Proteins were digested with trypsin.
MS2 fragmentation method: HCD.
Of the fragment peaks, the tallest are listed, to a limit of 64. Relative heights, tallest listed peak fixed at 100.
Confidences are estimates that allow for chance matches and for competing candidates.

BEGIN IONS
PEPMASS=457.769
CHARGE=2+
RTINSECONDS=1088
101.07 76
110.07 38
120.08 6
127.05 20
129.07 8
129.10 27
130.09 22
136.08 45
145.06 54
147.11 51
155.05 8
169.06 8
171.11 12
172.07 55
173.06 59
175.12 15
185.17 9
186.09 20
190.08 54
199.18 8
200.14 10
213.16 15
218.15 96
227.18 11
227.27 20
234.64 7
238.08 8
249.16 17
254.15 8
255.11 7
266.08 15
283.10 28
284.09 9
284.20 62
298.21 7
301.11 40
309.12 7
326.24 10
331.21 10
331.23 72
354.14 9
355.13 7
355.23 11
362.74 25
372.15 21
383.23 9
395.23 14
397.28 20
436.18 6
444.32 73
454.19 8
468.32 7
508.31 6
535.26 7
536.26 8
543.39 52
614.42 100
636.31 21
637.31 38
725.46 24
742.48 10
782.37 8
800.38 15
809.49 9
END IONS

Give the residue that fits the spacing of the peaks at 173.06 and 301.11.
Gap: 128.05 | Match: glutamine (Q) | Residue mass: 128.06

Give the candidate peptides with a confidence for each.
- DGQAVILAK | very strong, 99%

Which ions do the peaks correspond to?
y6	614.42
y2	218.15
immonium Q	101.07
y4	444.32
y3	331.23
int(AVI)	284.20
b2	173.06
a2	145.06
y5	543.39
y1	147.11
b3	301.11
b3-H2O	283.10
y1-H2O	129.10
y7-NH3	725.46
y1-NH3	130.09
b4	372.15
int(GQ)	186.09
int(AVIL)	397.28
int(VI)	213.16
int(AV)	171.11
int(IL)	227.18
int(VIL)	326.24
y2-H2O	200.14
y7	742.48
int(VI-CO)	185.17
b3-NH3	284.09
b4-H2O	354.14
b2-H2O	155.05
int(IL-CO)	199.18
b5-NH3	454.19
b4-NH3	355.13
int(ILA)	298.21

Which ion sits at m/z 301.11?
The peak at m/z 301.11 is assigned to b3, which represents the first 3 residues (DGQ), charge 1+.

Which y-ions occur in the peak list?
y1, y2, y3, y4, y5, y6 and y7.

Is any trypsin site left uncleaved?
No.